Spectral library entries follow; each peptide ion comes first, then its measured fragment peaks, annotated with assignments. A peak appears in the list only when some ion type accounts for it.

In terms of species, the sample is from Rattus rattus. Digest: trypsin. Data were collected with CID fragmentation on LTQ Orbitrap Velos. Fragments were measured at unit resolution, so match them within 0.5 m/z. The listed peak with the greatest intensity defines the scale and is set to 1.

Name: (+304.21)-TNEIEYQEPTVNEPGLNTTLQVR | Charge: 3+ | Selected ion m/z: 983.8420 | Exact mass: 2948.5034
Mass	int	Ion
402.3	0.073	y3
515.3	0.049	y4
550.0	0.273	y10(2+)
616.5	0.062	y5
656.5	0.106	b8(2+)
671.5	0.042	y12(2+)
717.5	0.090	y6
762.5	0.084	b4
796.2	0.242	b11-18(2+)
820.3	0.383	y15(2+)
831.6	0.165	y7
832.5	0.094	y7+i
884.7	0.064	y16(2+)
891.6	0.218	b5
892.6	0.065	b5+i
926.8	1.000	b13(2+)
944.6	0.068	y8
1054.6	0.115	b6
1055.7	0.063	b6+i
1060.3	0.060	b16(2+)
1080.7	0.066	y10-18
1098.7	0.906	y10
1099.7	0.522	y10+i
1167.9	0.066	b18(2+)
1182.7	0.224	b7
1183.6	0.120	b7+i
1227.7	0.077	y11
1228.7	0.067	y11+i
1265.9	0.128	b20-18(2+)
1311.6	0.613	b8
1312.6	0.386	b8+i
1338.9	0.058	b21(2+)
1341.7	0.224	y12
1342.7	0.182	y12+i
1388.5	0.182	b22(2+)
1608.7	0.120	b11
1609.7	0.100	b11+i
1638.9	0.055	y15
1851.9	0.124	b13
1853.0	0.118	b13+i
//
P(correct): 99%

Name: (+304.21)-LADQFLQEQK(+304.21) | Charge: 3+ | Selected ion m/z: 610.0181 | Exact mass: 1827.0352
Mass	int	Ion
290.3	0.058	y2(2+)
440.4	0.571	b5(2+)
451.4	1.000	y1
452.4	0.135	y1+i
475.6	0.142	y5(2+)
497.0	0.428	b6(2+)
548.9	0.065	y6(2+)
561.2	0.165	b7(2+)
562.4	0.335	y2-17
579.4	0.583	y2
580.4	0.110	y2+i
625.6	0.711	b8(2+)
689.7	0.070	b9(2+)
690.5	0.126	y3-18
708.5	0.668	y3
709.5	0.146	y3+i
732.5	0.422	b4
733.6	0.082	b4+i
819.6	0.163	y4-17
836.6	0.380	y4
837.6	0.095	y4+i
879.6	1.000	b5
880.6	0.339	b5+i
949.6	0.053	y5
992.7	0.549	b6
993.7	0.218	b6+i
1120.6	0.245	b7
1121.7	0.099	b7+i
//
P(correct): 99%

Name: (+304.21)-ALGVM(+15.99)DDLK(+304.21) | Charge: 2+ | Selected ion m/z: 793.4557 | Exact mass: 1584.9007
Mass	int	Ion
376.4	0.727	b1
451.4	0.359	y1
461.4	0.121	a2
489.4	0.421	b2
546.4	0.362	b3
564.4	1.000	y2
565.4	0.205	y2+i
617.5	0.132	a4
645.5	0.403	b4
646.5	0.098	b4+i
679.5	0.537	y3
680.5	0.091	y3+i
907.6	0.372	b6
908.6	0.133	b6+i
1022.6	0.667	b7
1097.7	0.364	y7
1098.7	0.188	y7+i
1135.7	0.196	b8
1210.7	0.272	y8
1211.7	0.176	y8+i
//
P(correct): 99%

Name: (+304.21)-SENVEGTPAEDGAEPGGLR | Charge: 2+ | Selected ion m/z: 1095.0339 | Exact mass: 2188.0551
Mass	int	Ion
364.5	0.144	a1
481.5	0.487	y5-18
499.3	0.367	y5
521.4	0.129	b2
607.4	0.307	a3
635.2	0.496	b3 or y13(2+)
756.6	0.701	y8
757.5	0.095	y8+i
846.6	0.224	b5-17
863.5	0.268	b5
920.7	0.251	b6
1003.6	0.696	b7-18
1004.6	0.331	b7-18+i
1021.6	1.000	b7
1168.7	0.610	y12
1269.7	0.658	y13
1318.7	0.138	b10
1326.6	0.344	y14
1327.5	0.305	y14+i
1433.5	0.370	b11
1554.7	0.264	y16
1561.9	0.182	b13
1668.9	0.569	y17
1691.0	0.199	b14
//
P(correct): 99%

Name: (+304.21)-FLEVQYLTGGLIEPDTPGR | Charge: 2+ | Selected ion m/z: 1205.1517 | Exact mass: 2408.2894
Mass	int	Ion
430.3	0.966	y4
431.3	0.134	y4+i
452.2	0.339	b1
565.4	0.288	b2
642.4	0.967	y6
643.4	0.316	y6+i
666.6	0.100	a3
694.5	0.740	b3
695.5	0.210	b3+i
753.5	0.124	y7-18
765.6	0.110	a4
771.5	0.322	y7
793.6	0.445	b4
794.6	0.151	b4+i
884.5	0.220	y8
885.5	0.105	y8+i
921.6	0.759	b5
922.7	0.196	b5+i
997.6	0.138	y9
1054.6	0.135	y10
1084.7	0.578	b6
1085.7	0.305	b6+i
1111.7	0.673	y11
1112.7	0.319	y11+i
1212.7	0.271	y12
1213.7	0.188	y12+i
1280.8	0.102	b8-18
1281.8	0.125	b8-17
1298.8	0.243	b8
1299.9	0.172	b8+i
1325.7	0.445	y13
1326.7	0.268	y13+i
1355.8	0.125	b9
1412.8	0.340	b10
1413.8	0.155	b10+i
1488.8	0.474	y14
1489.8	0.426	y14+i
1525.9	0.270	b11
1526.9	0.177	b11+i
1598.9	0.165	y15-18
1616.8	0.241	y15
1639.1	0.454	b12
1639.9	0.488	b12+i
1715.9	0.353	y16
1768.0	0.901	b13
1769.0	1.000	b13+i
1844.9	0.142	y17
//
P(correct): 99%